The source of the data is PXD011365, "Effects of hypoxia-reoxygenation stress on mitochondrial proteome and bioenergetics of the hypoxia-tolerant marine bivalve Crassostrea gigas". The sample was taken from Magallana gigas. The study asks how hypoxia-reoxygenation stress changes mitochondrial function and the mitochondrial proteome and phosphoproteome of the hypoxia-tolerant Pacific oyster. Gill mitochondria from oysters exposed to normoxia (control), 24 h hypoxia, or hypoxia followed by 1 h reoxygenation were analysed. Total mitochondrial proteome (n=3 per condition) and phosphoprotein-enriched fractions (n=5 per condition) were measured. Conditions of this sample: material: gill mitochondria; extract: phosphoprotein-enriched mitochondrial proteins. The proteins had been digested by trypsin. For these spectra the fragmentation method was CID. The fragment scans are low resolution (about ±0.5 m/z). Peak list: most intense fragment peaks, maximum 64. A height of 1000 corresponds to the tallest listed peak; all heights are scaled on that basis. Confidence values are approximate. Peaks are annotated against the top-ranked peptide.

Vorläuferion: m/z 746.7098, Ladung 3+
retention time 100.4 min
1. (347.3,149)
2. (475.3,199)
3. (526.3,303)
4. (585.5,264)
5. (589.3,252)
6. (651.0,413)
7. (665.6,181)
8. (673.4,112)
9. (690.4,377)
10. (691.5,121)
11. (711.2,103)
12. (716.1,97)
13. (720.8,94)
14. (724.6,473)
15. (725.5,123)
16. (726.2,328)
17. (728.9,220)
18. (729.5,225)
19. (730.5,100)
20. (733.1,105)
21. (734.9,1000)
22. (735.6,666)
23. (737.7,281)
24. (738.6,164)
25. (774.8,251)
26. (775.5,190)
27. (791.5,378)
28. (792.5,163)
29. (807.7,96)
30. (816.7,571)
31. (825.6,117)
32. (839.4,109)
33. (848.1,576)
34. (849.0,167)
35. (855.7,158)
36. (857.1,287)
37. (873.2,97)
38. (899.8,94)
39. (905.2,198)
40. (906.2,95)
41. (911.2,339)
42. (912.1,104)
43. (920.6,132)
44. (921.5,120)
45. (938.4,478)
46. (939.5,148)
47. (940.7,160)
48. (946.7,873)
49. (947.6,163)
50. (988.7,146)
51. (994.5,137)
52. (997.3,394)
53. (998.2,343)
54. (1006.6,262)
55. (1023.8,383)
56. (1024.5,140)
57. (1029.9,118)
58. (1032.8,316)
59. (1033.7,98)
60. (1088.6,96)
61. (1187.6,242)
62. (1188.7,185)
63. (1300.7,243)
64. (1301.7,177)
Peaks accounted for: 347.3 -> y3+ +TAR | 475.3 -> y5+ +GA | 589.3 -> y6+ +N | 690.4 -> y7+ +T | 791.5 -> y8+ +T | 938.4 -> y9+ +F | 857.1 -> y17++ | 1006.6 -> y20++ +NAN | 526.3 -> b5+ | 1187.6 -> b12+ | 1300.7 -> b13+ +I | 651.0 -> b13++ | 724.6 -> b14++ +F | 825.6 -> b16++ +TT | 911.2 -> b18++ +NG | 946.7 -> b19++ +A | 997.3 -> b20++ +T | 1032.8 -> b21++ +A | 673.4 -> y7-NH3+ | 585.5 -> b12-H2O++ | 816.7 -> b16-H2O++ | 1023.8 -> b21-H2O++ | 691.5 -> y7+ isotope | 792.5 -> y8+ isotope | 939.5 -> y9+ isotope | 1188.7 -> b12+ isotope | 1301.7 -> b13+ isotope
Best candidate: LINANPYGN(deam)GTAIFTTNGATAR
Match probability: 60%
Alternative assignments: LIN(deam)ANPYGNGTAIFTTNGATAR (confidence 15%); LINAN(deam)PYGNGTAIFTTNGATAR (confidence 10%); something unlisted (confidence 15%)
The peaks do not settle the modification site.